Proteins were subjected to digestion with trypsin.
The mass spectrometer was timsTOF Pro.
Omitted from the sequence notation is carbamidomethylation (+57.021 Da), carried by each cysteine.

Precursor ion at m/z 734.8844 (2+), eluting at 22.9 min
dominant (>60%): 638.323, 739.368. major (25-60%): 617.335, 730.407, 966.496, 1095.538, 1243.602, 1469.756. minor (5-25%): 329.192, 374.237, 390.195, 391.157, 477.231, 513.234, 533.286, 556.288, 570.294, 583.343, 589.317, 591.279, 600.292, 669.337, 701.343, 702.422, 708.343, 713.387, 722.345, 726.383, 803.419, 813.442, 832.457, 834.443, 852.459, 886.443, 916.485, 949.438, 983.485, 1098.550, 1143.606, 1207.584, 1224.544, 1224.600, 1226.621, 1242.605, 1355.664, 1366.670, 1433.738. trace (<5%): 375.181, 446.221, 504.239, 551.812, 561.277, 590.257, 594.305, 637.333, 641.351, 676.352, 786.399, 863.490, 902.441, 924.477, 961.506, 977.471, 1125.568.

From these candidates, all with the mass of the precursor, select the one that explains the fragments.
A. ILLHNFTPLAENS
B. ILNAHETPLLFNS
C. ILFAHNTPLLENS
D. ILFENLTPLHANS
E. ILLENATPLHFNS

The answer is D.

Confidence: 99%
Fragment ions: 374.237 b3; 391.157 internal FEN; 504.239 internal LFEN; 600.292 b5-NH3; 617.335 b5; 638.323 y6; 669.337 y12-H2O++; 713.387 b6-NH3; 722.345 y7-NH3; 726.383 precursor-NH3++; 730.407 b6; 739.368 y7; 813.442 b7-H2O; 834.443 y8-H2O; 852.459 y8; 966.496 y9; 1095.538 y10; 1224.600 y11-H2O; 1242.605 y11; 1243.602 y11 M+1